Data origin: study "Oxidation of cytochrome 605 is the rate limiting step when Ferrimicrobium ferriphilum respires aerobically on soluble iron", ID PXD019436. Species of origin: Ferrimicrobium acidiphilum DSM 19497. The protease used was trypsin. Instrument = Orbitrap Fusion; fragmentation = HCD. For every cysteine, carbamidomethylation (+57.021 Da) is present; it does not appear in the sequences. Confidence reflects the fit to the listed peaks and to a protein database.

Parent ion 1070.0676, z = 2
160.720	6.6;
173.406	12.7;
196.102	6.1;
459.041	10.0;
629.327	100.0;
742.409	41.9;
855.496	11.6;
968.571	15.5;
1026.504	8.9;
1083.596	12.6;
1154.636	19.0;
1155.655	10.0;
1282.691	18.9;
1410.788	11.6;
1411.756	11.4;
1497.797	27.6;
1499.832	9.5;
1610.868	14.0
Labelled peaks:
- 629.33: y5
- 742.41: y6
- 855.50: y7
- 968.57: y8
- 1083.60: y9
- 1154.64: y10
- 1282.69: y11
- 1497.80: y13
- 1610.87: y14
Interpretation: SLAEQLSQQAN[Deamidated]LLLPLEDR (confident)
Modifications: deamidation on N11
Chemical formula: C92H155N25O33
Precursor mass error: -0.6 ppm
Backbone bonds with an ion: 9 of 18
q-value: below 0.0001
Species: Ferrimicrobium acidiphilum
Stretches of unproven order: S1-Q5, S7-Q8, P15-R19